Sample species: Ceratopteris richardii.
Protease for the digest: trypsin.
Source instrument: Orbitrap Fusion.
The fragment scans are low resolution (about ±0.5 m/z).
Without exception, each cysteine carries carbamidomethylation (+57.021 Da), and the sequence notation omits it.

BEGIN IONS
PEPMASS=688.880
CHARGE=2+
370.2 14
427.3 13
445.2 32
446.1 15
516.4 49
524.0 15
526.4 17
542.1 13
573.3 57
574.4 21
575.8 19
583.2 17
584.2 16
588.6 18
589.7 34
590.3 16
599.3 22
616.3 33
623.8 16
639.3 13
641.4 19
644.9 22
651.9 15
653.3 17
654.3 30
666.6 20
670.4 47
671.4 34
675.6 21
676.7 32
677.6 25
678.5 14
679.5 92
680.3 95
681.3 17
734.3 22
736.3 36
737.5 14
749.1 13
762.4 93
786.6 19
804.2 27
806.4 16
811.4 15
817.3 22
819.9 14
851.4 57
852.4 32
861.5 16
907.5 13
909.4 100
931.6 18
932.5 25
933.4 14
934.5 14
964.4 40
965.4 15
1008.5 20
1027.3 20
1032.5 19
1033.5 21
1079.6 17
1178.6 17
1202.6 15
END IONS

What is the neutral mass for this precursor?
1375.745 Da, the result of (m/z minus 1.00728) times 2.

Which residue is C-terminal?
R = arginine.

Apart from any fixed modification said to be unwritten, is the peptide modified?
Negative.

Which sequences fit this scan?
VVTLLDYGAGNVR
Chance of being right: 99%

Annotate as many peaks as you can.
370.2	y3-H2O
427.3	y4-H2O
445.2	y4
516.4	y5
526.4	b5
573.3	y6
574.4	y6 M+1
589.7	y11++
641.4	b6
680.3	parent-H2O++
736.3	y7
737.5	y7 M+1
851.4	y8
852.4	y8 M+1
861.5	b8
932.5	b9
933.4	b9 M+1
964.4	y9
965.4	y9 M+1
1178.6	y11
1202.6	b12

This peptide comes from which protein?
Uncharacterized protein (KP509_37G061500, A0A8T2Q9J2), residues 50 to 62.